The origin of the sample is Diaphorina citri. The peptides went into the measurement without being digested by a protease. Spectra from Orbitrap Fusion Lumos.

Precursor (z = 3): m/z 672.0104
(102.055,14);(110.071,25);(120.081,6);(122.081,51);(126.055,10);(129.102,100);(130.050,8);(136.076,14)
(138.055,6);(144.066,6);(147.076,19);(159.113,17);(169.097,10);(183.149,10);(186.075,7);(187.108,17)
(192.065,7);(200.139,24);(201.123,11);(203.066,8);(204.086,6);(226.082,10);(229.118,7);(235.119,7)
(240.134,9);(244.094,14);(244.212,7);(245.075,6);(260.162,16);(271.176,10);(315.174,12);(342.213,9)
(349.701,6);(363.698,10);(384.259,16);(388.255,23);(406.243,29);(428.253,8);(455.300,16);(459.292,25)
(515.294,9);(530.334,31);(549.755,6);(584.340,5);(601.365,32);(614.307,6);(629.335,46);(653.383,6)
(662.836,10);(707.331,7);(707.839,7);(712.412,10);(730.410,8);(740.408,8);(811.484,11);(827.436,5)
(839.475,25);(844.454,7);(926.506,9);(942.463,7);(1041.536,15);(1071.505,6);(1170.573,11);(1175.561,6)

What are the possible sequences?
VSATRNPISDENEAAAKIQ - firm, 99%

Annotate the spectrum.
102.055 imm E, 130.050 y1-NH3, 147.076 y1, 159.113 a2, 169.097 b2-H2O, 187.108 b2, 200.139 internal AK, 201.123 internal IS, 203.066 internal SD, 226.082 internal EN-H2O, 240.134 b3-H2O, 244.094 internal EN, 245.075 internal DE, 260.162 y2, 271.176 internal AAK, 315.174 b6 2+, 342.213 internal AAAK, 363.698 b7 2+, 384.259 internal AAKI, 388.255 y3, 459.292 y4, 515.294 b5, 530.334 y5, 584.340 y6-NH3, 601.365 y6, 629.335 b6, 707.331 b13 2+, 707.839 b13 2+ M+1, 730.410 y7, 811.484 a8, 827.436 y8-NH3, 839.475 b8, 844.454 y8, 926.506 b9, 1041.536 b10, 1071.505 y10-NH3, 1170.573 b11, 1175.561 y11

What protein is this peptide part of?
IQ domain-containing protein N (LOC103518168, A0A3Q0JFN5), residues 2 to 20.

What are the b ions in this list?
b2, b5, b6, b7, b8, b9, b10, b11 and b13.

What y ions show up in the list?
y1, y2, y3, y4, y5, y6, y7, y8 and y11.

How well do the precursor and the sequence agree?
Against the calculated m/z of 672.0115, the error is -1.6 ppm.